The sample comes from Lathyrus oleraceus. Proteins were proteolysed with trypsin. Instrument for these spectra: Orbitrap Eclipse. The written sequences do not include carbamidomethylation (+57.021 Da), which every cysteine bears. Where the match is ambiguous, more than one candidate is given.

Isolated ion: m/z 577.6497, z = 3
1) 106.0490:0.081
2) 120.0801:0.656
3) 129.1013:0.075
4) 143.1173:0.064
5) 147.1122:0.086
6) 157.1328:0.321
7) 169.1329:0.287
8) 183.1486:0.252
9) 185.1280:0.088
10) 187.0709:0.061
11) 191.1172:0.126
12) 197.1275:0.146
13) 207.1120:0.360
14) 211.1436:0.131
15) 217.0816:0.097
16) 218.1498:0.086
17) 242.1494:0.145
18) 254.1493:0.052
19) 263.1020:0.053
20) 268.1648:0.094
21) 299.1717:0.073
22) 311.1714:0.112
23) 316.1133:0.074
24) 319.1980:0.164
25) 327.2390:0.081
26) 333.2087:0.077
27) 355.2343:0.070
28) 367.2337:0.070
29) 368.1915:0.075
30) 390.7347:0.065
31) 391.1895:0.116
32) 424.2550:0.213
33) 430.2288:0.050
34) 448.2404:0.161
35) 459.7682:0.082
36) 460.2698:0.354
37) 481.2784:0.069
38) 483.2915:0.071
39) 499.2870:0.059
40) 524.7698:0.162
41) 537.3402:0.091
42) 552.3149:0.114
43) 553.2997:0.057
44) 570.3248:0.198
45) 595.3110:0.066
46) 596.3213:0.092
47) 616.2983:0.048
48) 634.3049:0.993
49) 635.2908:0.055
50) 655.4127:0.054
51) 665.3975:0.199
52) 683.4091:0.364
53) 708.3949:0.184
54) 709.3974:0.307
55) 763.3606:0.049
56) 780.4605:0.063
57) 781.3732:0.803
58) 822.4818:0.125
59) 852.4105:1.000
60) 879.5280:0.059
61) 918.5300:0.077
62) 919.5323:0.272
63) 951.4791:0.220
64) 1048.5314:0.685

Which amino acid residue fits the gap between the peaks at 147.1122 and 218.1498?
Measured gap 71.0376 versus residue mass 71.0371: a match to alanine (A).

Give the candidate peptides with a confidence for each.
ALGLQSLPVAFGEETAK
Reliability: 99%
Other possibilities: none in contention

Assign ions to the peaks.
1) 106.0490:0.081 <?>
2) 120.0801:0.656 <imm(F)>
3) 129.1013:0.075 <y1-H2O>
4) 143.1173:0.064 <?>
5) 147.1122:0.086 <y1>
6) 157.1328:0.321 <a2>
7) 169.1329:0.287 <PV-CO internal>
8) 183.1486:0.252 <LP-CO internal>
9) 185.1280:0.088 <b2>
10) 187.0709:0.061 <GE internal>
11) 191.1172:0.126 <?>
12) 197.1275:0.146 <PV internal>
13) 207.1120:0.360 <?>
14) 211.1436:0.131 <LP internal>
15) 217.0816:0.097 <?>
16) 218.1498:0.086 <y2>
17) 242.1494:0.145 <b3>
18) 254.1493:0.052 <?>
19) 263.1020:0.053 <?>
20) 268.1648:0.094 <PVA internal>
21) 299.1717:0.073 <GLQ internal>
22) 311.1714:0.112 <?>
23) 316.1133:0.074 <GEE internal>
24) 319.1980:0.164 <y3>
25) 327.2390:0.081 <a4>
26) 333.2087:0.077 <?>
27) 355.2343:0.070 <b4>
28) 367.2337:0.070 <?>
29) 368.1915:0.075 <?>
30) 390.7347:0.065 <?>
31) 391.1895:0.116 <y7++>
32) 424.2550:0.213 <?>
33) 430.2288:0.050 <y4-H2O>
34) 448.2404:0.161 <y4>
35) 459.7682:0.082 <?>
36) 460.2698:0.354 <?>
37) 481.2784:0.069 <?>
38) 483.2915:0.071 <b5>
39) 499.2870:0.059 <?>
40) 524.7698:0.162 <y10++>
41) 537.3402:0.091 <?>
42) 552.3149:0.114 <b6-H2O>
43) 553.2997:0.057 <b6-NH3>
44) 570.3248:0.198 <b6>
45) 595.3110:0.066 <?>
46) 596.3213:0.092 <?>
47) 616.2983:0.048 <y6-H2O>
48) 634.3049:0.993 <y6>
49) 635.2908:0.055 <?>
50) 655.4127:0.054 <a7>
51) 665.3975:0.199 <b7-H2O>
52) 683.4091:0.364 <b7>
53) 708.3949:0.184 <?>
54) 709.3974:0.307 <?>
55) 763.3606:0.049 <y7-H2O>
56) 780.4605:0.063 <b8>
57) 781.3732:0.803 <y7>
58) 822.4818:0.125 <?>
59) 852.4105:1.000 <y8>
60) 879.5280:0.059 <b9>
61) 918.5300:0.077 <?>
62) 919.5323:0.272 <?>
63) 951.4791:0.220 <y9>
64) 1048.5314:0.685 <y10>

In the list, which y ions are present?
y1, y2, y3, y4, y6, y7, y8, y9 and y10.